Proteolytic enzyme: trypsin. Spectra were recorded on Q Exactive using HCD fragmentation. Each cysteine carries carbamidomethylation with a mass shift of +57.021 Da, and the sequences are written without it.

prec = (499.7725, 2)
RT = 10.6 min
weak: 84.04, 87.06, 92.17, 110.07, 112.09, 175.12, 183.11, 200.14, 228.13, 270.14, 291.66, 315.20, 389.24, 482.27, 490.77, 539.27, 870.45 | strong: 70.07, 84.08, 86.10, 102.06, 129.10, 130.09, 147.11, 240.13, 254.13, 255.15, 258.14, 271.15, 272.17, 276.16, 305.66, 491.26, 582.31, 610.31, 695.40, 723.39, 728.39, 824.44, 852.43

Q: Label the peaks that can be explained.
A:
147.11: y1 +K
276.16: y2 +E
389.24: y3 +L
728.39: y7
271.15: b2 +NR
539.27: b5 +PGN
270.14: b5++
610.31: b6 +A
305.66: b6++
723.39: b7 +L
852.43: b8 +E
129.10: y1-H2O
130.09: y1-NH3
258.14: y2-H2O
254.13: b2-NH3
87.06: a1
582.31: a6
695.40: a7
824.44: a8
490.77: p-H2O++
491.26: p-NH3++
70.07: immonium P
84.04: immonium E-H2O
84.08: immonium K-NH3
86.10: immonium L/I
102.06: immonium E
112.09: immonium R-NH3

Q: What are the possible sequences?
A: NRPGNALEK (very strong, 99%)